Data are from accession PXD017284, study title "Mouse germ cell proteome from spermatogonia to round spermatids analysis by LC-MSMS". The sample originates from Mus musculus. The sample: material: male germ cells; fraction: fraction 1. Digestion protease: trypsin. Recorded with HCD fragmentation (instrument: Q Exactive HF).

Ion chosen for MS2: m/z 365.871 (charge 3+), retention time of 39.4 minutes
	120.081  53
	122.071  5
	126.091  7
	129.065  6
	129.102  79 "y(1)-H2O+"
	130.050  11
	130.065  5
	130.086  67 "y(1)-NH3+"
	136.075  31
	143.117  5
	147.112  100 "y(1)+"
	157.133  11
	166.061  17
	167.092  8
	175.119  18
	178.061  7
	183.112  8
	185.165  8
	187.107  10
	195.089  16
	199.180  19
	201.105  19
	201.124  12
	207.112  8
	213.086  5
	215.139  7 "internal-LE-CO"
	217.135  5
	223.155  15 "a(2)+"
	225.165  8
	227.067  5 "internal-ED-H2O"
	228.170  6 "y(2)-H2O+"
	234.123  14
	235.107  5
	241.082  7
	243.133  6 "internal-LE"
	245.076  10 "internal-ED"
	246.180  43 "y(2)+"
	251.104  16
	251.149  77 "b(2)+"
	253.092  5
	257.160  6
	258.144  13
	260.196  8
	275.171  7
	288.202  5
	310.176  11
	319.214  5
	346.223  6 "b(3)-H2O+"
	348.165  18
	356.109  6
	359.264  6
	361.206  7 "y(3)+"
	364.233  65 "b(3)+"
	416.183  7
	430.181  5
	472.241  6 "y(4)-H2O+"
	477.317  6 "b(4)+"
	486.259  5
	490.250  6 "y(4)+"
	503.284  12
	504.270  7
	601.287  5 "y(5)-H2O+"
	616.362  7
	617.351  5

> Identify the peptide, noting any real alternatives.
IHLLEEDVK
Conf.: 99%

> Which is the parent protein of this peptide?
CDK5 regulatory subunit-associated protein 2 (Cdk5rap2, Q8K389), residues 163 to 171.

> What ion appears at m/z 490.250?
m/z 490.250 is assigned as y(4)+, that is, the last 4 residues (EDVK), charge 1+.

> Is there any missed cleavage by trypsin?
None.

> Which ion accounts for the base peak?
m/z 147.112 is y(1)+: the last residue (K), charge 1+.